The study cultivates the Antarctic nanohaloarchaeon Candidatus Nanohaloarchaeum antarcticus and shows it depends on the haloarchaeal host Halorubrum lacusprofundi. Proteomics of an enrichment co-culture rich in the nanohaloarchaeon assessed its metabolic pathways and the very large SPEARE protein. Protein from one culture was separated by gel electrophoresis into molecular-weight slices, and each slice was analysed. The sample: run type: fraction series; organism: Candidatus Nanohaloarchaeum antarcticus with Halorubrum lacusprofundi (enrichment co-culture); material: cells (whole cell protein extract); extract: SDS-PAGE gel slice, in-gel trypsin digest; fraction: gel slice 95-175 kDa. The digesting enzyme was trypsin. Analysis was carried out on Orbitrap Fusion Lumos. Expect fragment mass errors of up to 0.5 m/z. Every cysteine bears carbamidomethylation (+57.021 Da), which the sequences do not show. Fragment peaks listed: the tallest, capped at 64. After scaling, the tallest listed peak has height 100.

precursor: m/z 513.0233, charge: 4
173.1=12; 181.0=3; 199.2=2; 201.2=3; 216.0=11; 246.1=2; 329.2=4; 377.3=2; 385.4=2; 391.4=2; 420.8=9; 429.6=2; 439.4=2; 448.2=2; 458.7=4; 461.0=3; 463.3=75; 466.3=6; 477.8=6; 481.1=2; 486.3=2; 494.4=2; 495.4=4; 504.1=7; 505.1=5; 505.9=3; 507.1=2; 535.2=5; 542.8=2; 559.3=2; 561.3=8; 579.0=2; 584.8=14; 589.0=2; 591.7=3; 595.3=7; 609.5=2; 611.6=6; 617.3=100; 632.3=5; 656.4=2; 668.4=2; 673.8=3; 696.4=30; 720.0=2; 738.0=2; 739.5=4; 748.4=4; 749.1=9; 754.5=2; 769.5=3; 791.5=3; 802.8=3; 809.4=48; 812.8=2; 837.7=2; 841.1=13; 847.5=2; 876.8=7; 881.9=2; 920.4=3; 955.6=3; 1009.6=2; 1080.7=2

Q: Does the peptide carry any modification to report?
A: No reportable modification.

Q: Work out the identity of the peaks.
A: 504.1 y4, 632.3 y5 +K, 769.5 y6 +H, 420.8 y7++ +A, 955.6 y8 +D, 748.4 y13++, 841.1 y15++ +GK, 584.8 y16+++ +A, 617.3 y17+++ +P, 201.2 b2 +TV, 173.1 a2

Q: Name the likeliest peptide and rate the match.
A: TVPAGKGEQIIDAHKEEAR (99%)

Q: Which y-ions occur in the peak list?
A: y4, y5, y6, y7, y8, y13, y15, y16 and y17.